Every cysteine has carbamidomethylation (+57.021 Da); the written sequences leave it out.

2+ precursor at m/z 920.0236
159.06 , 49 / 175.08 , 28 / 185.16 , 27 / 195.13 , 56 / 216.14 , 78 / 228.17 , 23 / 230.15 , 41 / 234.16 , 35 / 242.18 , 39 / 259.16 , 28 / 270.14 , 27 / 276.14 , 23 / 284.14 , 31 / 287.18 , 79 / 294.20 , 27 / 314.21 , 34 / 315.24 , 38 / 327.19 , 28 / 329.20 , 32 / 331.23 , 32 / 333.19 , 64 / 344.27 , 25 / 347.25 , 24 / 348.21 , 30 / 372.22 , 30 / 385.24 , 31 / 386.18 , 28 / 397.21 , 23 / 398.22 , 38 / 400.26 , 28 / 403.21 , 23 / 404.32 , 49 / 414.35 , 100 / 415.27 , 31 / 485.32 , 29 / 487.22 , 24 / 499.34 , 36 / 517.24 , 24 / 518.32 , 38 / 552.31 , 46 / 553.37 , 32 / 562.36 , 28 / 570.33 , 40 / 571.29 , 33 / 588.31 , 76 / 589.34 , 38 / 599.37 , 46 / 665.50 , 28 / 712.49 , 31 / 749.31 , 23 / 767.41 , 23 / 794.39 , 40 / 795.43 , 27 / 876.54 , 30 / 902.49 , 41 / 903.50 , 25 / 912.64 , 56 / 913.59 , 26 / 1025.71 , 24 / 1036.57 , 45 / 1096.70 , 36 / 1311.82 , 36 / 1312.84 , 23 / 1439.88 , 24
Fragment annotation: y4 414.35 | y5 485.32 | y6 599.37 | y7 712.49 | y9 912.64 | y10 1025.71 | y11 1096.70 | y13 1311.82 | y14 1439.88 | y18++ 876.54 | b2 159.06 | b3 216.14 | b4 287.18 | b5 400.26 | y2-H2O 242.18 | y4-NH3 397.21 | b4-NH3 270.14 | a4 259.16 | a5 372.22 | y4 iso1 415.27 | y9 iso1 913.59 | y13 iso1 1312.84
Call: SAGAIQSQAISLINAPGIK, confident, 99%
Elemental formula: C80H139N23O26
Monoisotopic mass: 1838.0262 Da
Error: +3.5 ppm
Intensity explained: 38%
Backbone bonds with an ion: 13 of 18
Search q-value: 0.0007
From protein: Thioredoxin, putative (Tb04.1H19.870, Q584E2)
Protein positions: 126-144
Species: Trypanosoma brucei
Precursor neutral mass: 1838.033 Da
Order not fixed by the main ion series: S7-Q8, S11-L12, P16-K19

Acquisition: Sample: Trypanosoma brucei. Recorded for this sample: strain: procyclic form 29-13; material: mitochondrial extract; extract: streptavidin pulldown of biotinylated proteins; genotype: parental (no TurboID). Cleaved with trypsin. Note that the data were acquired on Orbitrap Fusion Lumos with HCD fragmentation. Low-resolution MS/MS; allow 0.5 m/z on fragment masses.